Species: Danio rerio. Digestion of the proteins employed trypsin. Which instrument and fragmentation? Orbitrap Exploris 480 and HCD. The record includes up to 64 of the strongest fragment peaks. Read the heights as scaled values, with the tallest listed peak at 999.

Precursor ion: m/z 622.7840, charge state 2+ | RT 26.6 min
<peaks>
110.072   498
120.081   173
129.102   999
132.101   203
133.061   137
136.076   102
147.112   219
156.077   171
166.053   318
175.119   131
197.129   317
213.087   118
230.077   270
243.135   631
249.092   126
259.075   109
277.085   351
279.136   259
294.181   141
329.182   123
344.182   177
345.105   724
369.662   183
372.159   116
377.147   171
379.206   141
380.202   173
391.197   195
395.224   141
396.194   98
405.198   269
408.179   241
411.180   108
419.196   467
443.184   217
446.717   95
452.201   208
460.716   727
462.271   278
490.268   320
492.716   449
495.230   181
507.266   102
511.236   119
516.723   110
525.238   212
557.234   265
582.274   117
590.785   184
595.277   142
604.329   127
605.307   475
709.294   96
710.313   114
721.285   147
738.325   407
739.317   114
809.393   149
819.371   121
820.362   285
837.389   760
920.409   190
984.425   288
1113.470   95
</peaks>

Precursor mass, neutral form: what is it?
Applying (m/z − 1.00728) × 2 yields 1243.553 Da.

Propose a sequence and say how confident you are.
- KNHDNEVM[Oxidation]EL: 0.99

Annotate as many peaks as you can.
y1 132.101
y3 408.179
b3 380.202
b4 495.230
b6 738.325
b6^2+ 369.662
b7 837.389
b7^2+ 419.196
b8 984.425
b8^2+ 492.716
b9 1113.470
b9^2+ 557.234
y2-H2O 243.135
y3-CH4SO 344.182
b6-NH3 721.285
b7-H2O 819.371
b7-NH3 820.362
a7 809.393
p-CH4SO^2+ 590.785
immonium H 110.072

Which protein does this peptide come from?
Keratin, type I cytoskeletal 18 (krt18, Q7ZTS4), residues 219 to 228 (other genes whose proteins hold it: 1).

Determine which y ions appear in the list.
y1 and y3.

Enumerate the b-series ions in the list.
b3, b4, b6, b7, b8 and b9.

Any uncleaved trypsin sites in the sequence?
It contains 1, located after K1.